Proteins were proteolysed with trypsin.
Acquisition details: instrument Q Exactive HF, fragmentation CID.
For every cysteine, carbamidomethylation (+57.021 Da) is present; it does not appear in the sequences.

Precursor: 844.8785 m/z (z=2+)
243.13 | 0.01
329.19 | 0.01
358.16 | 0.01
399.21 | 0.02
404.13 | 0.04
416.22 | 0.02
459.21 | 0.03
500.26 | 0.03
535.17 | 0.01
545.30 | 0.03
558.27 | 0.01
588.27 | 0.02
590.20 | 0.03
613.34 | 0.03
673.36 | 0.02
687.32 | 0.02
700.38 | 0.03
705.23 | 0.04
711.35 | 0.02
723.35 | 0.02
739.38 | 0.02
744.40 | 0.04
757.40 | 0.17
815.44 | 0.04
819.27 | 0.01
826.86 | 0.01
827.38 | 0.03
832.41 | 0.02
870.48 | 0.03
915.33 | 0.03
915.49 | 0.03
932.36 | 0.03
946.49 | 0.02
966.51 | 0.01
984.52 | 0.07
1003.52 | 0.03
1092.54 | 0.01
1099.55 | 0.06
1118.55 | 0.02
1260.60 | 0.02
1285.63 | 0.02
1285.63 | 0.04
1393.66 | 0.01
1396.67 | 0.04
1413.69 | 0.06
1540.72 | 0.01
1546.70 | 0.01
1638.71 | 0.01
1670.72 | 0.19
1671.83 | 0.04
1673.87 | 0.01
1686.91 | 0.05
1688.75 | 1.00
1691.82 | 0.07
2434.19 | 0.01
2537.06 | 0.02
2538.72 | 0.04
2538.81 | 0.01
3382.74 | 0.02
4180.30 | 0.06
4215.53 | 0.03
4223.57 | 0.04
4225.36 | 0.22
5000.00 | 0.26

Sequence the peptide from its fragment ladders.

With m/z 844.8785 and charge 2+, the precursor has a neutral mass of 1687.742 Da.

The y series is read from the C-terminus and starts from water plus a proton (19.018):
y 399.21: +380.19 = a gap that this step does not resolve
y 500.26: +101.05 = T
y 613.34: +113.08 = L/I
y 700.38: +87.04 = S
y 757.40: +57.02 = G
y 870.48: +113.08 = L/I
y 984.52: +114.04 = N
y 1099.55: +115.03 = D
y 1285.63: +186.08 = W
y 1413.69: +128.06 = Q
Step from the last y ion to MH+: 275.06 = a gap that fits C(+57.02) + D (order open)

With a proton (1.007) as the starting point, the b ladder from the N-terminus reads:
b 404.13: +403.12 = a gap that this step does not resolve
b 590.20: +186.07 = W
b 705.23: +115.03 = D
b 819.27: +114.04 = N
b 932.36: +113.09 = L/I

These singly charged ions give only part of the sequence: [gap 275.06]QWDNLGSLT[gap 380.19]. Read L as L or I.

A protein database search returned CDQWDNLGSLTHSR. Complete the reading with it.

The gap of 275.06 is C(+57.02)D, calculated 275.058.
The gap of 380.19 is HSR, calculated 380.192.
Calculated mass 1687.737 Da; observed 1687.742 Da.

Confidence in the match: very strong
Peak identities: {"y3 +HSR": 399.21, "y4 +T": 500.26, "y5 +L": 613.34, "y6 +S": 700.38, "y7 +G": 757.40, "y8 +L": 870.48, "y9 +N": 984.52, "y10 +D": 1099.55, "y11 +W": 1285.63, "y12 +Q": 1413.69, "b3 +CDQ": 404.13, "b4 +W": 590.20, "b5 +D": 705.23, "b6 +N": 819.27, "b7 +L": 932.36, "y7-18": 739.38, "y9-18": 966.51, "y12-17": 1396.67, "b7-17": 915.33, "prec": 1688.75}